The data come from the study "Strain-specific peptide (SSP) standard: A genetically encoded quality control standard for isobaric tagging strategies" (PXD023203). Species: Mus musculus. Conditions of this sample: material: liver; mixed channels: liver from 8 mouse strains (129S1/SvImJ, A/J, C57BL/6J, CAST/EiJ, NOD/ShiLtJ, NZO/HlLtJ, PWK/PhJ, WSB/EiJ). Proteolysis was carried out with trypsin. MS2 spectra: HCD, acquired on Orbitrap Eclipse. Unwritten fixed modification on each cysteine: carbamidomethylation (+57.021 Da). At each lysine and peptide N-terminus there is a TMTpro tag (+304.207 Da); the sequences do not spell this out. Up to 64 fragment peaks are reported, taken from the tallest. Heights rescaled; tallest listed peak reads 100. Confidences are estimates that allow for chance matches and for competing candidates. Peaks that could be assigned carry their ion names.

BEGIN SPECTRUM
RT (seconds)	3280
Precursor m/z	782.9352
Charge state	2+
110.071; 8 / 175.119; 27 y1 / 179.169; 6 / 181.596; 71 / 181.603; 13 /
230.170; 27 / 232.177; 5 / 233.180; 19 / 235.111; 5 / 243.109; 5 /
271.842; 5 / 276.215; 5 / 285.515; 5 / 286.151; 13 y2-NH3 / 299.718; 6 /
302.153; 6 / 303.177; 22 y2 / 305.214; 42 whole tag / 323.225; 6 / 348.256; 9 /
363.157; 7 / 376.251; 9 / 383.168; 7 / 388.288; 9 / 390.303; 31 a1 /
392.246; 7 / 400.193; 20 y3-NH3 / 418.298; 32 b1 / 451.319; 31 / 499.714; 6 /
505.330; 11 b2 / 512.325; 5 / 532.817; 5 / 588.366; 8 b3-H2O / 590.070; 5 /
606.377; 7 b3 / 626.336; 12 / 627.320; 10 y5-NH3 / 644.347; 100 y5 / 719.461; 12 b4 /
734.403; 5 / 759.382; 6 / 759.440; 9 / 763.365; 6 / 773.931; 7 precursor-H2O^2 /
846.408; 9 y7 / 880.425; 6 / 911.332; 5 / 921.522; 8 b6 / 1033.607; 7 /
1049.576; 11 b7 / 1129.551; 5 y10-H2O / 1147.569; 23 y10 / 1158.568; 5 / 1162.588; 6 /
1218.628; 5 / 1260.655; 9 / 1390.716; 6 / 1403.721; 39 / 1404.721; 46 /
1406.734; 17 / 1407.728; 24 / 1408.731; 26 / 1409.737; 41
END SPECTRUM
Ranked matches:
- LSTLSDQVNQR	high
Calculated monoisotopic mass: 1563.8541 Da | Protein: Unconventional myosin-XVIIIa (Myo18a, Q9JMH9) | Protein positions: 1632-1642 | Observed mass: 1563.856 Da | Residues the ladder does not order: S5-D6, V8-N9